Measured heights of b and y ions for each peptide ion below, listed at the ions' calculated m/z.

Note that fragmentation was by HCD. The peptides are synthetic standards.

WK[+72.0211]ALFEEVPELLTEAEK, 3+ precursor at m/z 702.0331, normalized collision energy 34
147.113,40 = y1+
387.203,32 = b2+
458.240,99 = b3+
476.235,19 = y4+
515.277,40 = y9++
571.324,24 = b4+
577.283,41 = y5+
690.367,29 = y6+
718.392,16 = b5+
803.451,46 = y7+
847.435,19 = b6+
932.494,39 = y8+
976.477,24 = b7+
1029.546,100 = y9+

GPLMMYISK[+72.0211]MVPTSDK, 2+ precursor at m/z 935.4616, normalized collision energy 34
147.113,10 = y1+
155.081,28 = b2+
262.140,3 = y2+
268.166,28 = b3+
349.172,13 = y3+
399.206,7 = b4+
450.219,6 = y4+
530.247,3 = b5+
547.272,100 = y5+
547.275,100 = b9++
646.341,14 = y6+
693.310,3 = b6+
777.381,8 = y7+
806.394,4 = b7+
977.497,6 = y8+
1064.529,19 = y9+
1093.542,4 = b9+
1177.613,11 = y10+
1340.677,11 = y11+
1471.717,5 = y12+
1715.842,3 = y14+

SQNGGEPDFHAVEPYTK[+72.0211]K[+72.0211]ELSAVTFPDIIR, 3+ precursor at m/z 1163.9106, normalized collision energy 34
175.119,37 = y1+
216.098,18 = b2+
288.203,10 = y2+
330.141,5 = b3+
401.287,42 = y3+
613.367,57 = y5+
760.435,41 = y6+
861.483,87 = y7+
960.551,69 = y8+
965.434,4 = b17++
1031.588,62 = y9+
1069.433,8 = b10+
1118.620,100 = y10+
1140.470,16 = b11+
1231.704,57 = y11+
1239.539,25 = b12+
1360.747,48 = y12+
1368.582,42 = b13+
1560.863,22 = y13+
1628.698,7 = b15+
1729.745,6 = b16+
1929.861,6 = b17+